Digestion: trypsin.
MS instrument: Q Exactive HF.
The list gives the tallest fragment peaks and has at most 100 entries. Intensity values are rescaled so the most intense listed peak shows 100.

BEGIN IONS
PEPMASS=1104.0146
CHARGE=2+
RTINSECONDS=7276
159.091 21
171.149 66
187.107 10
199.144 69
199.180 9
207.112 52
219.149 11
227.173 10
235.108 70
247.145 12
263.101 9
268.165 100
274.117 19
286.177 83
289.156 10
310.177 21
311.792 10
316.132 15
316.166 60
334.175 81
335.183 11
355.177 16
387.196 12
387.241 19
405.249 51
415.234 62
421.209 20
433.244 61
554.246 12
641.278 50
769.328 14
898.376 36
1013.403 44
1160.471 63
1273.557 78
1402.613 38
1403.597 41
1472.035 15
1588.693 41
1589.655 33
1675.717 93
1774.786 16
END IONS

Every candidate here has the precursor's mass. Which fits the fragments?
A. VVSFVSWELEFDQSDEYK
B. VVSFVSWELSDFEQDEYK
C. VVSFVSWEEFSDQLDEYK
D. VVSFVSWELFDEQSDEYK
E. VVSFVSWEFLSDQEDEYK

D. Matched b and y ions by option: 13 for A, 11 for B, 10 for C, 15 for D and 11 for E.

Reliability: confident
Peak labels: 310.177: y2; 554.246: y4; 641.278: y5; 769.328: y6; 898.376: y7; 1013.403: y8; 1160.471: y9; 1273.557: y10; 1402.613: y11; 1588.693: y12; 1675.717: y13; 1774.786: y14; 199.144: b2; 286.177: b3; 433.244: b4; 421.209: y3-18; 268.165: b3-18; 415.234: b4-18; 171.149: a2; 405.249: a4; 187.107: int. VS; 207.112: int. SF-28; 219.149: int. FV-28; 235.108: int. SF; 247.145: int. FV; 263.101: int. FD; 274.117: int. SW; 316.132: int. WE; 316.166: int. VSF-18; 334.175: int. VSF; 159.091: Imm-W